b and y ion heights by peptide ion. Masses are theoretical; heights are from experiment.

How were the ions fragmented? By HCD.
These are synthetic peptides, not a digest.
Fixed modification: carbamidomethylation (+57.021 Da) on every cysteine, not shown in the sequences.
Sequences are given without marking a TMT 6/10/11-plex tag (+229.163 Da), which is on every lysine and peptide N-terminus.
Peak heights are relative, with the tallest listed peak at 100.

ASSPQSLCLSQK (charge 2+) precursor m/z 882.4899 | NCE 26
- 301.207 | 52 <b1+>
- 376.276 | 48 <y1+>
- 388.239 | 37 <b2+>
- 475.271 | 100 <b3+>
- 504.334 | 23 <y2+>
- 572.324 | 1 <b4+>
- 591.366 | 64 <y3+>
- 645.358 | 27 <y9++>
- 688.874 | 4 <y10++>
- 700.383 | 25 <b5+>
- 704.450 | 21 <y4+>
- 732.390 | 5 <y11++>
- 787.415 | 21 <b6+>
- 864.481 | 62 <y5+>
- 900.499 | 36 <b7+>
- 977.565 | 17 <y6+>
- 1060.529 | 21 <b8+>
- 1064.597 | 27 <y7+>
- 1173.614 | 29 <b9+>
- 1192.656 | 6 <y8+>
- 1260.646 | 15 <b10+>
- 1289.708 | 79 <y9+>
- 1376.740 | 22 <y10+>
- 1388.704 | 15 <b11+>
- 1463.773 | 31 <y11+>

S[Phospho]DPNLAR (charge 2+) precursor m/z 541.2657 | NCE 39
- 175.119 | 29 <y1+>
- 246.156 | 3 <y2+>
- 359.240 | 2 <y3+>
- 397.169 | 5 <b1+>
- 512.195 | 21 <b2+>
- 570.336 | 100 <y5+>
- 685.363 | 2 <y6+>
- 723.291 | 8 <b4+>
- 836.375 | 2 <b5+>
- 907.412 | 1 <b6+>

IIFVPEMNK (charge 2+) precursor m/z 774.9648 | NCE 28
- 343.254 | 66 <b1+>
- 376.276 | 10 <y1+>
- 424.231 | 4 <y5++>
- 456.338 | 50 <b2+>
- 473.765 | 1 <y6++>
- 490.319 | 7 <y2+>
- 603.407 | 48 <b3+>
- 621.359 | 12 <y3+>
- 702.475 | 94 <b4+>
- 750.402 | 2 <y4+>
- 847.455 | 100 <y5+>
- 928.570 | 4 <b6+>
- 946.523 | 13 <y6+>
- 1059.611 | 1 <b7+>
- 1093.591 | 18 <y7+>
- 1173.654 | 1 <b8+>
- 1206.675 | 20 <y8+>

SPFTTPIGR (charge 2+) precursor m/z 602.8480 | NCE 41
- 175.119 | 66 <y1+>
- 232.140 | 15 <y2+>
- 317.202 | 100 <b1+>
- 345.224 | 3 <y3+>
- 414.255 | 3 <b2+>
- 442.277 | 50 <y4+>
- 543.325 | 17 <y5+>
- 561.323 | 31 <b3+>
- 644.373 | 43 <y6+>
- 662.371 | 39 <b4+>
- 763.419 | 52 <b5+>
- 791.441 | 18 <y7+>
- 888.494 | 95 <y8+>
- 973.556 | 4 <b7+>

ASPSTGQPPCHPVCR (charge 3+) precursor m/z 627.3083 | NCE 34
- 175.119 | 5 <y1+>
- 301.207 | 3 <b1+>
- 334.668 | 3 <y5++>
- 388.239 | 8 <b2+>
- 414.684 | 2 <y6++>
- 463.210 | 13 <y7++>
- 511.737 | 100 <y8++>
- 531.271 | 25 <y4+>
- 572.324 | 12 <b4+>
- 668.330 | 8 <y5+>
- 673.372 | 12 <b5+>
- 675.327 | 2 <b11++>
- 730.393 | 15 <b6+>
- 828.360 | 5 <y6+>
- 858.452 | 47 <b7+>
- 925.413 | 22 <y7+>
- 1022.466 | 27 <y8+>

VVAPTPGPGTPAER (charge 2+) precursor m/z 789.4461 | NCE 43
- 175.119 | 28 <y1+>
- 304.162 | 2 <y2+>
- 329.239 | 100 <b1+>
- 364.190 | 3 <y7++>
- 428.307 | 70 <b2+>
- 441.227 | 1 <y9++>
- 472.251 | 19 <y4+>
- 499.344 | 39 <b3+>
- 573.299 | 2 <y5+>
- 596.397 | 3 <b4+>
- 630.321 | 2 <y6+>
- 697.445 | 12 <b5+>
- 727.373 | 7 <y7+>
- 784.395 | 5 <y8+>
- 851.519 | 5 <b7+>
- 881.448 | 18 <y9+>
- 982.495 | 2 <y10+>
- 1079.548 | 20 <y11+>
- 1150.585 | 11 <y12+>
- 1249.654 | 13 <y13+>

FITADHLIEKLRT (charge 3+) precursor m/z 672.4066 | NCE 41
- 120.066 | 1 <y1+>
- 276.167 | 4 <y2+>
- 373.758 | 6 <y4++>
- 377.239 | 41 <b1+>
- 389.251 | 4 <y3+>
- 438.279 | 2 <y5++>
- 457.750 | 36 <b6++>
- 490.323 | 20 <b2+>
- 494.821 | 3 <y6++>
- 514.292 | 8 <b7++>
- 551.363 | 6 <y7++>
- 570.834 | 2 <b8++>
- 591.370 | 15 <b3+>
- 619.893 | 44 <y8++>
- 635.356 | 2 <b9++>
- 662.407 | 11 <b4+>
- 677.406 | 2 <y9++>
- 712.925 | 4 <y10++>
- 746.509 | 5 <y4+>
- 763.449 | 7 <y11++>
- 777.434 | 100 <b5+>
- 819.991 | 5 <y12++>
- 870.527 | 5 <b11++>
- 875.551 | 10 <y5+>
- 914.493 | 6 <b6+>
- 988.635 | 18 <y6+>
- 1027.577 | 2 <b7+>
- 1101.719 | 10 <y7+>
- 1238.778 | 5 <y8+>
- 1269.704 | 2 <b9+>
- 1353.805 | 2 <y9+>
- 1424.842 | 3 <y10+>
- 1525.890 | 2 <y11+>

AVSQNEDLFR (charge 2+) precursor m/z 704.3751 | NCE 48
- 175.119 | 100 <y1+>
- 301.207 | 91 <b1+>
- 322.187 | 18 <y2+>
- 400.276 | 53 <b2+>
- 435.271 | 70 <y3+>
- 487.308 | 33 <b3+>
- 550.298 | 11 <y4+>
- 615.366 | 21 <b4+>
- 679.341 | 3 <y5+>
- 729.409 | 12 <b5+>
- 858.452 | 4 <b6+>
- 973.479 | 17 <b7+>
- 1008.474 | 6 <y8+>

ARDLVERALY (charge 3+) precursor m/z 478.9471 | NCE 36
- 182.081 | 55 <y1+>
- 229.158 | 35 <b2++>
- 286.671 | 100 <b3++>
- 295.165 | 8 <y2+>
- 301.207 | 12 <b1+>
- 343.213 | 14 <b4++>
- 392.748 | 33 <b5++>
- 457.269 | 53 <b6++>
- 522.303 | 31 <y4+>
- 535.319 | 12 <b7++>
- 570.838 | 4 <b8++>
- 572.335 | 8 <b3+>
- 651.346 | 80 <y5+>
- 750.414 | 67 <y6+>
- 863.499 | 55 <y7+>
- 913.530 | 10 <b6+>
- 978.525 | 20 <y8+>

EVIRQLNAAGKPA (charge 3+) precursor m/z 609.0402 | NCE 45
- 187.108 | 100 <y2+>
- 359.213 | 60 <b1+>
- 364.237 | 37 <b4++>
- 428.266 | 8 <b5++>
- 458.281 | 96 <b2+>
- 541.830 | 24 <b7++>
- 544.366 | 10 <y3+>
- 571.365 | 62 <b3+>
- 577.348 | 12 <b8++>
- 601.387 | 36 <y4+>
- 641.377 | 14 <b10++>
- 672.424 | 34 <y5+>
- 727.466 | 38 <b4+>
- 733.954 | 7 <y12++>
- 743.461 | 20 <y6+>
- 857.504 | 19 <y7+>
- 970.588 | 9 <y8+>
- 1082.652 | 6 <b7+>
- 1281.748 | 19 <b10+>

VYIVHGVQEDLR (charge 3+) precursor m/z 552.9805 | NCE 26
- 288.203 | 70 <y2+>
- 421.260 | 22 <b5++>
- 449.771 | 22 <b6++>
- 477.244 | 22 <y8++>
- 499.305 | 13 <b7++>
- 563.335 | 9 <b8++>
- 605.386 | 13 <b3+>
- 660.331 | 13 <y5+>
- 685.369 | 100 <b10++>
- 704.454 | 39 <b4+>
- 759.400 | 4 <y6+>
- 816.421 | 39 <y7+>
- 953.480 | 9 <y8+>